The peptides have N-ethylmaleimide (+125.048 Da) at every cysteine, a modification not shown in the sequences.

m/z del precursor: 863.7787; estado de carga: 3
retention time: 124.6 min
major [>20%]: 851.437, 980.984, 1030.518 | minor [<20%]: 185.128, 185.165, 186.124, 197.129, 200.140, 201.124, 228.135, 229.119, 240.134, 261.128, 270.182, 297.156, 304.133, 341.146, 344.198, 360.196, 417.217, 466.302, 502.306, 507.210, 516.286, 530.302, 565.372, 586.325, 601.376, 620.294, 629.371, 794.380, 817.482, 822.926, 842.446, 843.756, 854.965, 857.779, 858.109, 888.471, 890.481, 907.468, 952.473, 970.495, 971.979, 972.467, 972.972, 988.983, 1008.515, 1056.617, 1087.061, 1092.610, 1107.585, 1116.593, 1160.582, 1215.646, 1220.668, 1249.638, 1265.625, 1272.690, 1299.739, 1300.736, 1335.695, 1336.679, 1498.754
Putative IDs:
#1 LGVM(ox)LVGW(ox)GGNNGSTLTAALEANRR	40%
Neutral mass: 2588.314 Da
Ion assignments: y19++ (980.984), y20++ (1030.518), y17++ (851.437), y21++ (1087.061), y18++ (952.473), b4 (417.217), b5 (530.302), precursor-NH3+++ (858.109), y16++ (822.926), b6 (629.371), a5 (502.306), precursor-CH4SO+++ (842.446), y19-NH3++ M+1 (972.972), y22++ (1160.582), GVM(ox) internal (304.133), a6 (601.376), b3 (270.182), b6-CH4SO (565.372), VM(ox)L internal (360.196), y19-H2O++ (971.979), y19-NH3++ (972.467), M(ox)L internal (261.128), precursor-H2O+++ (857.779), AL internal (185.128), b5-CH4SO (466.302), b8 (888.471)

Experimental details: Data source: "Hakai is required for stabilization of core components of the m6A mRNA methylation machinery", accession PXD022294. The sample derives from Drosophila melanogaster. The sample: strain: S2R+; material: cells; silac mix: Hakai knockdown (heavy) vs lacZ control knockdown (light), forward. Digestion enzyme: trypsin. For these measurements the instrument was Q Exactive Plus and fragmentation was done by HCD.